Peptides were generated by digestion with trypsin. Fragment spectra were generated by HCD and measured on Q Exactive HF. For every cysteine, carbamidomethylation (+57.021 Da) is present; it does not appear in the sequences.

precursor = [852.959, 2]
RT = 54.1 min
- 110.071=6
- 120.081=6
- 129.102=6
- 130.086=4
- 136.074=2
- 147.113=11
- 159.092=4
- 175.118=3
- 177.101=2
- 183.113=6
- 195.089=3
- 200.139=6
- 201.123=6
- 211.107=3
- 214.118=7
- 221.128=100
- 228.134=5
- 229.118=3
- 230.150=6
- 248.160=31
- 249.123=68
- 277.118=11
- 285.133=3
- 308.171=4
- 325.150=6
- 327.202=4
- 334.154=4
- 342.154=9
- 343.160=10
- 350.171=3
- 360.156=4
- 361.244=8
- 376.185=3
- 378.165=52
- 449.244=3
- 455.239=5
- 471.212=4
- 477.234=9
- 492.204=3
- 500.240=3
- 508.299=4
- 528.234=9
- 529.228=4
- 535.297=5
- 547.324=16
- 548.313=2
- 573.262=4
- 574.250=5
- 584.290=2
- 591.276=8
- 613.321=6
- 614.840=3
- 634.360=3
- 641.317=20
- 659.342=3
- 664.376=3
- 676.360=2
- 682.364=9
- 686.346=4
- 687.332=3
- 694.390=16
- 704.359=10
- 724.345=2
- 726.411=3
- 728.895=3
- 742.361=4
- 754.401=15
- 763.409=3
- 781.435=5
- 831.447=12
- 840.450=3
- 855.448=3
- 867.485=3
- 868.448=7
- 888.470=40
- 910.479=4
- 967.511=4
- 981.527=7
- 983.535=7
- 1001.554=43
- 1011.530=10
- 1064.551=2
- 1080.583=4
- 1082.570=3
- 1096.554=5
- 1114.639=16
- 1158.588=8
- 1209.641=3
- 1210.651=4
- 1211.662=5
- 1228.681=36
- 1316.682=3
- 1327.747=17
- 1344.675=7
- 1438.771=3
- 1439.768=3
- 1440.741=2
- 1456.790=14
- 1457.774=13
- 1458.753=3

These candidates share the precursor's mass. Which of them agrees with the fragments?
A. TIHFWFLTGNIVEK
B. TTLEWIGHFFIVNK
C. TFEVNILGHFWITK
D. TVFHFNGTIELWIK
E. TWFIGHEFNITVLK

The answer is TFEVNILGHFWITK, option C.

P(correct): 99%
Fragment matches:
ion	m/z
a2	221.128
b2	249.123
b3	378.165
y8	1001.554
y7	888.470
y10	1228.681
y2	248.160
y11	1327.747
y9	1114.639
y4	547.324
y5	694.390
y12	1456.790
y6	831.447
y1	147.113
internal FE	277.118
b6	704.359
b9	1011.530
internal EVN	343.160
b4	477.234
internal GHFW	528.234
internal GHF	342.154
b5	591.276
y3	361.244
b10	1158.588
internal VN	214.118
b11	1344.675
y8-H2O	983.535
internal EV-CO	201.123
imm. F	120.081
internal NI-CO	200.139
imm. H	110.071
y2-H2O	230.150
y1-H2O	129.102
internal EVN-H2O	325.150
b5-NH3	574.250
y10-NH3	1211.662
internal NI	228.134
internal LGHF	455.239
imm. W	159.092
b3-H2O	360.156
b6-H2O	686.346
b5-H2O	573.262
internal VNI	327.202
internal HFW	471.212
internal LGH	308.171
y1-NH3	130.086
internal FW	334.154
internal EV	229.118
y10 2+	614.840
internal FEV	376.185
y11 2+	664.376
b6-NH3	687.332
y12-H2O M+1	1439.768
internal GH	195.089
internal HF	285.133
a3	350.171
internal EV-H2O	211.107
a11	1316.682
y12 2+	728.895
y12-H2O	1438.771
a6	676.360
b12-NH3	1440.741